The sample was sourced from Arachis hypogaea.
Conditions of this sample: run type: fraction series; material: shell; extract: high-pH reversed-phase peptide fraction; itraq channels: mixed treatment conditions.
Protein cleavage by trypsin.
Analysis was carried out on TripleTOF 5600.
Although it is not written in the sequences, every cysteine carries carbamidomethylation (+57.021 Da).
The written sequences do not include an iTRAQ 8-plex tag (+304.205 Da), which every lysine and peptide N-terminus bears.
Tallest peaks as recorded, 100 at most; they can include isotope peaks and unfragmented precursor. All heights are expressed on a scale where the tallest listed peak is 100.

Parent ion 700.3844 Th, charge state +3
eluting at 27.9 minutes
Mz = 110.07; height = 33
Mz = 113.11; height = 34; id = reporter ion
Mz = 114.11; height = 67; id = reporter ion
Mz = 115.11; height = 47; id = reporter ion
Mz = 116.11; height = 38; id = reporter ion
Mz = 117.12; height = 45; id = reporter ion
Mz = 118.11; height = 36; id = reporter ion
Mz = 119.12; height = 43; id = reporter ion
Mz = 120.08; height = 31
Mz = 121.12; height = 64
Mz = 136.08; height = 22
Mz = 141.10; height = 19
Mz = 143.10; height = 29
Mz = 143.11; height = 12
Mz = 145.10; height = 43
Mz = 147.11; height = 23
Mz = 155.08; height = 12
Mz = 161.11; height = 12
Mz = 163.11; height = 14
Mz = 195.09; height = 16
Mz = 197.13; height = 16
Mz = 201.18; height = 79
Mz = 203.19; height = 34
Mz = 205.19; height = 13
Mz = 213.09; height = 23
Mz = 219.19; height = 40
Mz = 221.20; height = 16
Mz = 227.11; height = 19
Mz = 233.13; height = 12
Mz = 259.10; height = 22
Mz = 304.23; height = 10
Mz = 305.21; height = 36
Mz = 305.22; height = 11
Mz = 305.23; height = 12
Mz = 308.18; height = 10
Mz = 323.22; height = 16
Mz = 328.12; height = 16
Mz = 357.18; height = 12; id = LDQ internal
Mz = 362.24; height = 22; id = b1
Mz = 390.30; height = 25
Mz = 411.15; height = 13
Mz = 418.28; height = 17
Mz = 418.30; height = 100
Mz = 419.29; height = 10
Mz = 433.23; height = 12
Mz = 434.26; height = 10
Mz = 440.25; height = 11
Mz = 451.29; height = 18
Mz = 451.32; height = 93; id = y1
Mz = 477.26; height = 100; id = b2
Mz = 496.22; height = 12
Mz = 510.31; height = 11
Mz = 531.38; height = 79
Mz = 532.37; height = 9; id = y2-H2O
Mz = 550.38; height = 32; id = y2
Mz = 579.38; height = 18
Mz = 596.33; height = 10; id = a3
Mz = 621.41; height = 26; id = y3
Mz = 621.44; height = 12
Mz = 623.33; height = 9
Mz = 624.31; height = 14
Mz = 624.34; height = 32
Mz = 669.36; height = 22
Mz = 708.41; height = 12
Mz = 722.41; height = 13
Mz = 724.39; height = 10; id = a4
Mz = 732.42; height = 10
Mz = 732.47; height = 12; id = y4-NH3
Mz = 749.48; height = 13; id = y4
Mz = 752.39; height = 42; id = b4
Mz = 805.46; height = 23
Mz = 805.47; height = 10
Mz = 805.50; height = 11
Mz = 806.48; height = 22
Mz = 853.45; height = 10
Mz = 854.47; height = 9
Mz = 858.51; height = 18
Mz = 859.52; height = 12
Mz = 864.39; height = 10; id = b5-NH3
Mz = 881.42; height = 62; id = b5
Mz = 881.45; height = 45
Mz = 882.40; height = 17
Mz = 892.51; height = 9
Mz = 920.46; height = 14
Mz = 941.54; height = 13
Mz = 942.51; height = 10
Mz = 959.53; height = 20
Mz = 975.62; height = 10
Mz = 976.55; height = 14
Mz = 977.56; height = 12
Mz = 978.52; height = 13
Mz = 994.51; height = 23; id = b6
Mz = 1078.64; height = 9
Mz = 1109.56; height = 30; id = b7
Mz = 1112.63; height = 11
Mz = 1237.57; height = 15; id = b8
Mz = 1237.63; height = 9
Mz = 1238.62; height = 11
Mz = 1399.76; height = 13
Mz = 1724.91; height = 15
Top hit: GDFQELDQIQAVK, confident
Theoretical neutral mass: 2098.1520 Da
Precursor mass error: -9.8 ppm
Explained intensity: 35%
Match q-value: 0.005
Observed mass: 2098.131 Da
Order taken from the database: F3-Q4